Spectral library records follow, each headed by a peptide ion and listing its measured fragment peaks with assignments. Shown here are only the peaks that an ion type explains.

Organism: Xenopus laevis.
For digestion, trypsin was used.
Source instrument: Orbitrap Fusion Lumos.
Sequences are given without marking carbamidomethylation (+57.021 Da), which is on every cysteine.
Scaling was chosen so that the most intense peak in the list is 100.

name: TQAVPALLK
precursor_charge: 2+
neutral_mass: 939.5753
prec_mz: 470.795
x: [101.0707, 129.1021, 130.0859, 147.1126, 202.1180, 212.1026, 213.0869, 230.1134, 260.1967, 282.1809, 301.1501, 541.3680, 640.4380, 711.4754]
intensity: [22, 86, 20, 46, 13, 13, 14, 100, 17, 27, 37, 46, 14, 29]
assignment: ["imm. Q", "y1-H2O", "y1-NH3", "y1", "a2", "b2-H2O", "b2-NH3", "b2", "y2", "int(PAL)", "b3", "y5", "y6", "y7"]
Confidence: 0.99

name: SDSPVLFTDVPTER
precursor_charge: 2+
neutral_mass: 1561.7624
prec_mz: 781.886
x: [120.0807, 157.0966, 169.1333, 175.1187, 185.0916, 197.1281, 203.0658, 266.1507, 272.0864, 284.1607, 290.0980, 310.2129, 369.1406, 387.1499, 397.2411, 458.2242, 468.2067, 486.2208, 502.2617, 581.2942, 601.3297, 716.3591, 817.4063, 964.4690, 1077.5540]
intensity: [26, 12, 100, 62, 33, 88, 36, 29, 18, 40, 23, 38, 27, 18, 19, 16, 17, 31, 70, 16, 86, 26, 78, 78, 49]
assignment: ["imm. F", "int(SP-CO)", "int(PV-CO)", "y1", "int(SP)", "int(PV)", "b2", "int(SPV-H2O)", "b3-H2O", "int(SPV)", "b3", "int(PVL)", "b4-H2O", "b4", "int(SPVL)", "a5", "b5-H2O", "b5", "y4", "b6-H2O", "y5", "y6", "y7", "y8", "y9"]
Confidence: 0.99

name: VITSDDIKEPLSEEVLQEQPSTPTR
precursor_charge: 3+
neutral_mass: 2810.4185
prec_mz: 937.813
x: [101.0709, 102.0547, 175.1186, 185.1645, 189.0866, 201.1237, 213.1595, 217.0816, 240.0979, 241.0828, 242.1496, 258.1084, 259.0906, 314.2072, 346.1248, 356.1943, 371.1899, 373.2191, 419.1421, 474.2685, 556.2612, 561.2947, 631.2918, 658.3512, 744.3749, 769.3888, 786.4091, 915.4510, 1001.5180, 1026.4910, 1043.5100, 1156.5930, 1157.5950]
intensity: [9, 7, 13, 100, 8, 9, 49, 10, 8, 10, 21, 13, 7, 10, 11, 9, 7, 44, 13, 10, 6, 7, 11, 98, 8, 8, 28, 26, 8, 7, 19, 12, 14]
assignment: ["imm. Q", "imm. E", "y1", "a2", "int(TS)", "int(LS)", "b2", "int(SE)", "int(QE-H2O)", "int(EE-H2O)", "int(LQ)", "int(QE)", "int(EE)", "b3", "int(SEE)", "y3-NH3", "int(LQE)", "y3", "int(TSDD)", "y4", "int(PLSEE)", "y5", "b6", "y6", "b7", "y7-NH3", "y7", "y8", "b9", "y9-NH3", "y9", "y10", "y10+i"]
Confidence: 0.99

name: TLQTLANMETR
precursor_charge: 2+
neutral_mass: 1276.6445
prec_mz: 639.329
x: [101.0709, 102.0549, 175.1190, 187.1442, 197.1291, 212.1030, 215.1393, 230.1135, 242.1508, 276.1670, 325.1880, 326.1721, 343.1990, 405.2105, 426.2369, 444.2490, 523.2601, 536.2509, 650.2963, 721.3339, 834.4207, 935.4672, 1046.5031, 1063.5240]
intensity: [38, 4, 14, 100, 4, 13, 31, 9, 6, 17, 6, 5, 10, 5, 5, 5, 6, 6, 13, 27, 13, 20, 4, 11]
assignment: ["imm. Q", "imm. E", "y1", "a2", "b2-H2O", "int(QT-H2O)", "b2", "int(QT)", "int(LQ)", "y2", "b3-H2O", "b3-NH3", "b3", "y3", "b4-H2O", "b4", "y9-H2O^2", "y4", "y5", "y6", "y7", "y8", "y9-NH3", "y9"]
Confidence: 0.99

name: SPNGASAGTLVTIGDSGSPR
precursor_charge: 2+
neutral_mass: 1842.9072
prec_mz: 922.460
x: [157.0970, 172.0720, 175.1190, 184.1077, 185.0918, 212.1032, 243.1086, 255.1453, 269.1245, 272.1717, 281.1242, 282.1080, 299.1347, 340.1619, 356.1570, 399.1992, 409.1834, 410.1675, 416.2260, 427.1939, 496.2158, 503.2576, 514.2227, 567.2553, 675.3050, 788.3900, 889.4357, 988.5049, 1101.5850, 1202.6310, 1259.6541, 1330.6899, 1417.7190, 1545.7850, 1546.7810]
intensity: [56, 12, 13, 13, 43, 31, 13, 17, 31, 28, 24, 21, 14, 27, 38, 44, 34, 25, 13, 53, 20, 100, 12, 15, 64, 24, 74, 50, 35, 21, 61, 36, 44, 13, 14]
assignment: ["a2", "int(NG)", "y1", "int(PN-CO)", "b2", "int(PN)", "int(NGA)", "y2-NH3", "int(PNG)", "y2", "b3-H2O", "b3-NH3", "b3", "int(PNGA)", "b4", "y4-NH3", "b5-H2O", "b5-NH3", "y4", "b5", "b6-H2O", "y5", "b6", "b7-H2O", "y7", "y8", "y9", "y10", "y11", "y12", "y13", "y14", "y15", "y17", "y17+i"]
Confidence: 0.99

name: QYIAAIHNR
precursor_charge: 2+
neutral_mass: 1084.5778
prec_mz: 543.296
x: [101.0704, 136.0754, 175.1185, 264.1335, 274.1188, 289.1610, 292.1294, 387.2014, 388.1866, 426.2216, 459.2263, 539.3041, 610.3429, 681.3774, 794.4626]
intensity: [17, 17, 48, 100, 72, 45, 66, 29, 41, 59, 50, 27, 24, 95, 58]
assignment: ["a1", "imm. Y", "y1", "a2", "b2-H2O", "y2", "b2", "b3-H2O", "b3-NH3", "y3", "b4-NH3", "y4", "y5", "y6", "y7"]
Confidence: 0.99